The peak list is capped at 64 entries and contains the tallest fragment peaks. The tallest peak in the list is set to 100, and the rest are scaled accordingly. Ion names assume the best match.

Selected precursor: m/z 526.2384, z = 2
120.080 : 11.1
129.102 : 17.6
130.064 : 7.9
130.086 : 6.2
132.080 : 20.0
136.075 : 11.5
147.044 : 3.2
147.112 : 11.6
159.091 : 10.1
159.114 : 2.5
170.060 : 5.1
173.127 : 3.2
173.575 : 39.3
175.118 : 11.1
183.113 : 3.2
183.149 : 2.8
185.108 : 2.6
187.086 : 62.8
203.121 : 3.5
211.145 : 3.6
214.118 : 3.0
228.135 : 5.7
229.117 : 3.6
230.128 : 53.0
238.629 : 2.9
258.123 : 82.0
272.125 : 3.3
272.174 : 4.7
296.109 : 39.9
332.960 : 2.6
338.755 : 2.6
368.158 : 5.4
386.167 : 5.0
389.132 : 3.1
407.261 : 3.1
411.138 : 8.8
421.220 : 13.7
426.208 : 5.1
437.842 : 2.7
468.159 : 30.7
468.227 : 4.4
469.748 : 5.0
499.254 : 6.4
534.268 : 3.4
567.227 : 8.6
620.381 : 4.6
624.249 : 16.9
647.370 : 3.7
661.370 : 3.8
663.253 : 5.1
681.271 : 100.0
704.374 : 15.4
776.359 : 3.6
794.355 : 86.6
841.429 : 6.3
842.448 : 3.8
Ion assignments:
129.102,y1-H2O
130.086,y1-NH3
147.112,y1
159.091,Imm-W
214.118,int GGV
228.135,int IGG
230.128,a2
258.123,b2
272.125,int VGD
296.109,y2
411.138,y3
468.159,y4
567.227,y5
624.249,y6
663.253,y7-H2O
681.271,y7
794.355,y8
Suggested sequence: AWIGGVGDC[Methylthio]K
Certainty: 0.99
Modifications: methylthio (MMTS) blocking on C9
Calculated monoisotopic mass: 1050.4627 Da
Error: -0.4 ppm
Backbone bonds with an ion: 8 of 9
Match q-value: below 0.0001
Precursor neutral mass: 1050.462 Da
Order not fixed by the main ion series: A1-W2

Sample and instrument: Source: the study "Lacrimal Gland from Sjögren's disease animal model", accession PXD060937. This sample is of Mus musculus origin. The study compares the lacrimal gland proteome of a mouse model of Sjögren's disease and aqueous-deficient dry eye with wild-type control mice. Lacrimal glands from 38-week-old male NOD-derived NOR/LtJ mice and age- and sex-matched BALB/c controls were analysed by label-free quantitative proteomics. Protease for the digest: trypsin. Instrument: Orbitrap Fusion ETD (fragmentation by HCD).